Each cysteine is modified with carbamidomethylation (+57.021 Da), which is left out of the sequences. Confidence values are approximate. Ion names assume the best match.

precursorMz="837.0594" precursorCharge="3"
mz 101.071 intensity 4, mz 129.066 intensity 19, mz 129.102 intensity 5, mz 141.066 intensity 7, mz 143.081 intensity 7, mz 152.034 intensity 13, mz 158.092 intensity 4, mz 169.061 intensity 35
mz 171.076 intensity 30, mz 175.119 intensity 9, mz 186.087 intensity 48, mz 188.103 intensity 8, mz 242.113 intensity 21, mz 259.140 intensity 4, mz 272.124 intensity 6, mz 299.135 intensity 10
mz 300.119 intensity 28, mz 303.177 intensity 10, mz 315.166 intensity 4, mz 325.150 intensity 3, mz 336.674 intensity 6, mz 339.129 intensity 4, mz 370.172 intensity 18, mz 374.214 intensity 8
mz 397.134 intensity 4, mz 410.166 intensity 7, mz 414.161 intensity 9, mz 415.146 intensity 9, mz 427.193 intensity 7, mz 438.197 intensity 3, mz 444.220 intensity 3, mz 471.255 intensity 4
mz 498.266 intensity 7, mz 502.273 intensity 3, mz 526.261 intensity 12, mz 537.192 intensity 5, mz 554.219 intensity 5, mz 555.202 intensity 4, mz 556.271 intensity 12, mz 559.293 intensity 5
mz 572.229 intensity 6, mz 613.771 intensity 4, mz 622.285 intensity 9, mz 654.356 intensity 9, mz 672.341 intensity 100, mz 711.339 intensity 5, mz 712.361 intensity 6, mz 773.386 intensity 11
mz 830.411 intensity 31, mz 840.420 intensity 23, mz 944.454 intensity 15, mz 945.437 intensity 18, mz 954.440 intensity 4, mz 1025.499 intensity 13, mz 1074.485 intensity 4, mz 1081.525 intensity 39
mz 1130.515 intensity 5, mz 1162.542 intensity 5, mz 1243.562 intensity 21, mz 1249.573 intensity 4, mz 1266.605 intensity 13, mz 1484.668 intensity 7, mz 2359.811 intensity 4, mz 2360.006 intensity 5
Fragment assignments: 175.119 = y1, 303.177 = y3, 374.214 = y4, 502.273 = y5, 559.293 = y6, 672.341 = y7, 336.674 = y7^2, 773.386 = y8, 830.411 = y9, 944.454 = y10, 1130.515 = y12, 1243.562 = y13, 622.285 = y13^2, 1484.668 = y16, 1162.542 = y25^2, 186.087 = b2, 299.135 = b3, 427.193 = b5, 711.339 = b8, 1025.499 = b11, 1266.605 = b14, 613.771 = y13-17^2, 169.061 = b2-17, 339.129 = b4-17, 410.166 = b5-17, 1249.573 = b14-17, 158.092 = a2, 129.066 = internal-GA, 143.081 = internal-P[Oxidation]G-28, 171.076 = internal-P[Oxidation]G, 242.113 = internal-QP[Oxidation], 272.124 = internal-GTP[Oxidation], 300.119 = internal-GEP[Oxidation], 315.166 = internal-KGE, 370.172 = internal-QP[Oxidation]GA, 414.161 = internal-P[Oxidation]GEN, 526.261 = internal-P[Oxidation]GAQGV, 572.229 = internal-P[Oxidation]GENGT, 101.071 = imm(Q)
Sequence: GQP[Oxidation]GAQGVKGEP[Oxidation]GAP[Oxidation]GENGTP[Oxidation]GQAGAR
Assignment confidence: 75%

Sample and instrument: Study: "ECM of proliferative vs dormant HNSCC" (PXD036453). Species listed for the study: Homo sapiens and Mus musculus. The study characterizes the extracellular matrix composition of proliferative versus dormant head and neck squamous cell carcinoma (HEp3) xenografts to identify ECM niche components that instruct tumor cell dormancy. Tumors were decellularized to enrich insoluble ECM proteins, which were analysed by label-free proteomics. Conditions of this sample: strain: HEp3; material: tumor xenograft; health: head and neck squamous cell carcinoma; tumor state: proliferative; extract: decellularized ECM-enriched insoluble fraction. The digesting enzyme was trypsin. The mass spectrometer was LTQ Orbitrap Velos.